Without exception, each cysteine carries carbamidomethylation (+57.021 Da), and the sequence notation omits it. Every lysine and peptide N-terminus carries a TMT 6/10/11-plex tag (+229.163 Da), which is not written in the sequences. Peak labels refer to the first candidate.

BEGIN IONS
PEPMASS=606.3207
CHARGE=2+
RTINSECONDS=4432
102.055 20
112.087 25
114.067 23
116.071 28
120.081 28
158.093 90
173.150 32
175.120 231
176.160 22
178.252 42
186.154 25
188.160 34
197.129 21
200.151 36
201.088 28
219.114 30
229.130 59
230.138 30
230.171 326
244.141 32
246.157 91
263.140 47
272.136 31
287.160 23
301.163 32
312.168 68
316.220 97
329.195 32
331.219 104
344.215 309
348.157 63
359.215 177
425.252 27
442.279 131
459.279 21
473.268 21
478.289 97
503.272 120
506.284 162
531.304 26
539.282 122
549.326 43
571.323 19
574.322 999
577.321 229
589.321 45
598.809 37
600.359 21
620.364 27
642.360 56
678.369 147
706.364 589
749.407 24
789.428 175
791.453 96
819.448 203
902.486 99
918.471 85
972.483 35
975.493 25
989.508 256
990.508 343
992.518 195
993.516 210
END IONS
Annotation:
175.12,y1 +R
246.16,y2 +A
359.22,b1 +E
506.28,b2 +F
577.32,b3 +A
706.36,b4 +E
819.45,b5 +L
158.09,y1-NH3
229.13,y2-NH3
329.20,y3-CH4SO
442.28,y4-CH4SO
571.32,y5-CH4SO
642.36,y6-CH4SO
789.43,y7-CH4SO
902.49,b6-CH4SO
331.22,a1
478.29,a2
549.33,a3
678.37,a4
791.45,a5
574.32,parent-CH4SO++
348.16,FAE internal
102.06,immonium E
112.09,immonium R-NH3
120.08,immonium F
230.17,whole tag
Match: EFAELM[Oxidation]AR (confidence 99%)
PTMs: oxidation on M6 | Formula: C50[13C]4H87N12[15N]O16S | Calculated mass: 1210.6219 Da | Bonds covered: 7 of 7 | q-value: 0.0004 | Protein match: ATP-dependent zinc metalloprotease FtsH (ftsH, B8FZD0) | Position in protein: 591-598 | Order not shown by the fragments: none

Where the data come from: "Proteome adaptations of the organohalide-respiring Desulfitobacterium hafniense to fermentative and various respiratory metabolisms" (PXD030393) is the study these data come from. The sample material stems from Desulfitobacterium hafniense DCB-2. Conditions of this sample: strain: DCB-2; material: cells; extract: OFF-Gel peptide fraction; fraction: 01. Proteolysis: trypsin. Setup: Orbitrap Fusion Lumos, HCD.